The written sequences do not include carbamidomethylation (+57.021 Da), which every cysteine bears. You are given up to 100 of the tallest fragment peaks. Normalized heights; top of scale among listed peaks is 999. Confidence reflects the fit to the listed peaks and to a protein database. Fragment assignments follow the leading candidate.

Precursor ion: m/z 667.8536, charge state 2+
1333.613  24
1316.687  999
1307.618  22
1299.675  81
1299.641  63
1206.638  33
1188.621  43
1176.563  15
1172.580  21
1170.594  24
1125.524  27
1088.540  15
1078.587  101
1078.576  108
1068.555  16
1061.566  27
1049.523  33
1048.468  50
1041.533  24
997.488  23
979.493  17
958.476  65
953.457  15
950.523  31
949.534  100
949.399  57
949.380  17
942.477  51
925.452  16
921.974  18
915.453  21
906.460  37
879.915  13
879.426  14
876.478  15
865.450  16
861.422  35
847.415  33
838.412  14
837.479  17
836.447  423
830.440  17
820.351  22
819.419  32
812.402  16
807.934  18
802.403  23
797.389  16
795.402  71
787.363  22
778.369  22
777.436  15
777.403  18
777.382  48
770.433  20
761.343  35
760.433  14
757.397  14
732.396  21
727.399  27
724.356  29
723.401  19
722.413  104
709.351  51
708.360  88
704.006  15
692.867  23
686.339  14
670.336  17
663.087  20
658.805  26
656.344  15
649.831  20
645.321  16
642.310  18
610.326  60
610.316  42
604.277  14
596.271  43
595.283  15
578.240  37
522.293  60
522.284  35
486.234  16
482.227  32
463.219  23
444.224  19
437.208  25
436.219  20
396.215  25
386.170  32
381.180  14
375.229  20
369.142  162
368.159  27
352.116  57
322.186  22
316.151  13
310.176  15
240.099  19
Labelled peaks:
y3	375.229
y4	522.293
y6	722.413
y7	836.447
y8	949.534
y9	1078.576
y10	1206.638
b3	386.170
y7-NH3	819.419
y9-NH3	1061.566
y10-H2O	1188.621
b2-NH3	240.099
b3-H2O	368.159
b3-NH3	369.142
b4-NH3	482.227
b5-H2O	595.283
b5-NH3	596.271
b6-H2O	708.360
b6-NH3	709.351
b7-H2O	795.402
b8-H2O	942.477
b9-H2O	1041.533
b10-H2O	1170.594
internal SFVE	463.219
Possible identities:
#1 QQEINLSFVEK (0.99)
Mods: none; Theoretical neutral mass: 1333.6878 Da; Precursor mass error: +3.6 ppm; Protein: T9SS C-terminal target domain-containing protein (D1632_13610, A0A3M7L9H3); Species: Chryseobacterium nematophagum; Residues the ladder does not order: L6-S7, V9-K11

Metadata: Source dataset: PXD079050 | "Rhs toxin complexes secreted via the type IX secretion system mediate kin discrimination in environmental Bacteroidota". The sample derives from Chryseobacterium nematophagum. Sample details: material: culture supernatant (secreted proteins); genotype: wild type; time: overnight culture; extract: TCA precipitation. The digest was prepared with trypsin. The data come from timsTOF HT.